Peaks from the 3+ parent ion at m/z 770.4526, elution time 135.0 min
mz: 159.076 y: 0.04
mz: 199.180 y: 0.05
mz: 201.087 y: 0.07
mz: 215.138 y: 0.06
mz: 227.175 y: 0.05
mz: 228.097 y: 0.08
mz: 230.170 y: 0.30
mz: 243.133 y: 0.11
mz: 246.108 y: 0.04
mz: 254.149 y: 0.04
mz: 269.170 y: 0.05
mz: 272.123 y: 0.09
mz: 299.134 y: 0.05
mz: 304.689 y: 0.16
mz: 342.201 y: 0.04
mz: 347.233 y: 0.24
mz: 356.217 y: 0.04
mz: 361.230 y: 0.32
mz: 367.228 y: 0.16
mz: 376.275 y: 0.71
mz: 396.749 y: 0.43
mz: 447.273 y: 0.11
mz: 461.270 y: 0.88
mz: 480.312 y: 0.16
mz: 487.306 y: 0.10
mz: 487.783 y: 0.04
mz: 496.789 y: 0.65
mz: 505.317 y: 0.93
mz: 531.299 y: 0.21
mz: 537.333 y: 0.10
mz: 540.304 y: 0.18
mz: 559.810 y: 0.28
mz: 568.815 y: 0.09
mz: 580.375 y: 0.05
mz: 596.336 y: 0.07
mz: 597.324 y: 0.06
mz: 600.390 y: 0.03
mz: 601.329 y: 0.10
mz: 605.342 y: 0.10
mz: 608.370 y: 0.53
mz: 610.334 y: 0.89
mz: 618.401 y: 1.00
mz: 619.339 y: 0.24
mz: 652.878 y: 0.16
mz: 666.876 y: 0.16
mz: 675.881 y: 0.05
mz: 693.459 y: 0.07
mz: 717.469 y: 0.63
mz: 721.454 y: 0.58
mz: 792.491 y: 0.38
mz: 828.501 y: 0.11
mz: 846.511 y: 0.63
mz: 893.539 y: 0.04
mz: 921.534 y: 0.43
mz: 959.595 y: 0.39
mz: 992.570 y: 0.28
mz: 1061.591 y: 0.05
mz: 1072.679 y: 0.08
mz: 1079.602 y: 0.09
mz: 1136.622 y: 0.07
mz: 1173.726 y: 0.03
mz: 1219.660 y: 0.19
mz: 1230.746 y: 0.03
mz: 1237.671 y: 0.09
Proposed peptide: [TMT6plex]-HLGAIAEASGTLLEVLEK[TMT6plex]
Conf.: very strong
Modifications: a TMT 6/10/11-plex tag on the N-terminus and a TMT 6/10/11-plex tag on K18 | Molecular formula: C98[13C]8H179N23[15N]2O31 | Mass error: -2.1 ppm | Intensity explained: 94% | Cleavages seen: 17 of 17 | Order not fixed by the main ion series: none
Assignments: 159.076 -> internal-AS; 199.180 -> internal-LL-CO; 201.087 -> internal-AE; 215.138 -> internal-TL; 227.175 -> internal-LL; 228.097 -> internal-SGT-H2O; 230.170 -> whole tag; 243.133 -> internal-LE; 246.108 -> internal-SGT; 269.170 -> b3++; 272.123 -> internal-AEA; 304.689 -> b4++; 342.201 -> internal-LEV; 356.217 -> internal-LLE; 361.230 -> b5++; 367.228 -> b1+; 376.275 -> y1+; 396.749 -> b6++; 461.270 -> b7++; 480.312 -> b2+; 487.306 -> y2-H2O+; 487.783 -> b8-H2O++; 496.789 -> b8++; 505.317 -> y2+; 531.299 -> b9-H2O++; 537.333 -> b3+; 540.304 -> b9++; 559.810 -> b10-H2O++; 568.815 -> b10++; 580.375 -> a4+; 600.390 -> y3-H2O+; 608.370 -> b4+; 610.334 -> b11-H2O++; 618.401 -> y3+; 619.339 -> b11++; 666.876 -> b12-H2O++; 675.881 -> b12++; 693.459 -> a5+; 717.469 -> y4+; 721.454 -> b5+; 792.491 -> b6+; 828.501 -> y5-H2O+; 846.511 -> y5+; 893.539 -> a7+; 921.534 -> b7+; 959.595 -> y6+; 992.570 -> b8+; 1061.591 -> b9-H2O+; 1072.679 -> y7+; 1079.602 -> b9+; 1136.622 -> b10+; 1173.726 -> y8+; 1219.660 -> b11-H2O+; 1230.746 -> y9+; 1237.671 -> b11+

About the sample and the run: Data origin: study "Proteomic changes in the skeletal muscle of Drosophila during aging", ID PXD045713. Material from Drosophila melanogaster was analysed. Conditions of this sample: run type: fraction series; strain: w1118; material: thorax (skeletal muscle), male; mixed conditions: age 1 week and 8 weeks; fraction: 2. Protease used: trypsin. Spectra were acquired by HCD fragmentation; the instrument was Orbitrap Fusion.